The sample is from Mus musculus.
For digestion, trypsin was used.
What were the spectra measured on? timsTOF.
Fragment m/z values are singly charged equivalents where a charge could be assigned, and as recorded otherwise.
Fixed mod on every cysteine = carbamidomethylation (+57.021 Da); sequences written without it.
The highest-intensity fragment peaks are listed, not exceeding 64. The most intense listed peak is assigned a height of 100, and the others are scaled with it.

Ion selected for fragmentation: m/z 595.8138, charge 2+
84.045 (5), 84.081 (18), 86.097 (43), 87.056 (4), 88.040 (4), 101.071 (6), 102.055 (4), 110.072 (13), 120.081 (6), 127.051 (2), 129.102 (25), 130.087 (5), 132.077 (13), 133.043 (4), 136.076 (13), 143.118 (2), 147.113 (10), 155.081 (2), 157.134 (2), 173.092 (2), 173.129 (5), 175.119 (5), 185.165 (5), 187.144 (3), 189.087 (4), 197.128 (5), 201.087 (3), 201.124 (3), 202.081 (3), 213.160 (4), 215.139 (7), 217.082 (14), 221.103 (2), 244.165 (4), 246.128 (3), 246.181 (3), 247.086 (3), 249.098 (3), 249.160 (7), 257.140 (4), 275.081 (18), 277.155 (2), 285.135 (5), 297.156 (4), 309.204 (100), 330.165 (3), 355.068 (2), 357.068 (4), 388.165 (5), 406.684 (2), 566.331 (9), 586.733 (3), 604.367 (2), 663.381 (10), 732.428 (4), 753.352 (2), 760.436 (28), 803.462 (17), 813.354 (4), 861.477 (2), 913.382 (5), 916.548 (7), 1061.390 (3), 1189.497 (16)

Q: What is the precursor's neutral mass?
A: The expression (m/z − 1.00728) × 2 evaluates to 1189.613 Da.

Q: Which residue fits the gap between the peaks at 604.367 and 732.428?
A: The match is glutamine (Q): gap 128.061, residue mass 128.059.

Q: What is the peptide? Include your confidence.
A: NCIAQTSAVVK
Chance of being right: 99%

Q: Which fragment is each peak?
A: 84.045 [imm. Q-NH3], 84.081 [imm. K-NH3], 86.097 [imm. L/I], 87.056 [a1], 101.071 [imm. Q], 129.102 [y1-H2O], 130.087 [y1-NH3], 133.043 [imm. C(cam)], 147.113 [y1], 246.181 [y2], 247.086 [a2], 275.081 [b2], 388.165 [b3], 604.367 [y6], 732.428 [y7], 803.462 [y8], 916.548 [y9]

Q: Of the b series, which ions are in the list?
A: b2 and b3.

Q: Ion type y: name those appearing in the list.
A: y1, y2, y6, y7, y8 and y9.

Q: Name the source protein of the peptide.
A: Protein MIX23 (Mix23, Q8R3Q6), residues 73 to 83.

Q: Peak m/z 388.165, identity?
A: The ion at m/z 388.165 is b3, corresponding to the first 3 residues (NCI), charge 1+.